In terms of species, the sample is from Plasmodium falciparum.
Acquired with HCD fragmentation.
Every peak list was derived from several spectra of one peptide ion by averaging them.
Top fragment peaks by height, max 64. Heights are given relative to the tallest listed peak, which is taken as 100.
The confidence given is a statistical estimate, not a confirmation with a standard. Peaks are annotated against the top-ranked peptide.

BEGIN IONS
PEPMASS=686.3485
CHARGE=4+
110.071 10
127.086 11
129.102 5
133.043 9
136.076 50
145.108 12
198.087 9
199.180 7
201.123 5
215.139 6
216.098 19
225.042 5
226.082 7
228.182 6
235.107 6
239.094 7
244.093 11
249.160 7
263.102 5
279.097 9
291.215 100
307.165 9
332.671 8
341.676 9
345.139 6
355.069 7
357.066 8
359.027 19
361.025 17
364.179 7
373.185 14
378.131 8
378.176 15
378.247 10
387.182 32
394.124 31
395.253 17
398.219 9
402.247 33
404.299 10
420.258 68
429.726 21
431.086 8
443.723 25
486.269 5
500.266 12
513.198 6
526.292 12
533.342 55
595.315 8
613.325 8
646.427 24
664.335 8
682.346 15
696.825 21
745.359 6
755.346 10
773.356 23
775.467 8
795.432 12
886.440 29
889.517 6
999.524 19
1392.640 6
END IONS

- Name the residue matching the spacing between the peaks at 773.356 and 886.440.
  The spacing comes out at 113.084. That corresponds to leucine or isoleucine (L/I), residue mass 113.084.

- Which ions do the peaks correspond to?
  y1 291.22, y2 420.26, y3 533.34, immonium Y 136.08, y2-H2O 402.25, b5(2+) 387.18, internal-YDD 394.12, b6 886.44, b6(2+) 443.72, y4 646.43, b5 773.36, b10(2+) 696.83, internal-NT 216.10, b7 999.52, b2 395.25, b5-H2O(2+) 378.18, intact tag 145.11, b3 526.29, b7(2+) 500.27, internal-NE 244.09, immonium H 110.07, b5-H2O 755.35, internal-YD 279.10, b4(2+) 307.17, immonium C(cam) 133.04, internal-NT-H2O 198.09, b4 613.33, y5 775.47, b4-H2O 595.32, internal-DDF 378.13, internal-NE-H2O 226.08, internal-DF-CO 235.11, b10 1392.64, y6 889.52, internal-TNE 345.14, a5 745.36, internal-DF 263.10

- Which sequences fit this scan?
  1. [+144.1021]-LHMSC[+57.0215]IIYDDFVNTNELIEK[+144.1021]: 0.99

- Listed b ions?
  b2, b3, b4, b5, b6, b7 and b10.

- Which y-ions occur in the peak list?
  y1, y2, y3, y4, y5 and y6.

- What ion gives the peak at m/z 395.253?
  Identity of m/z 395.253: b2 - the first 2 residues (LH), charge 1+.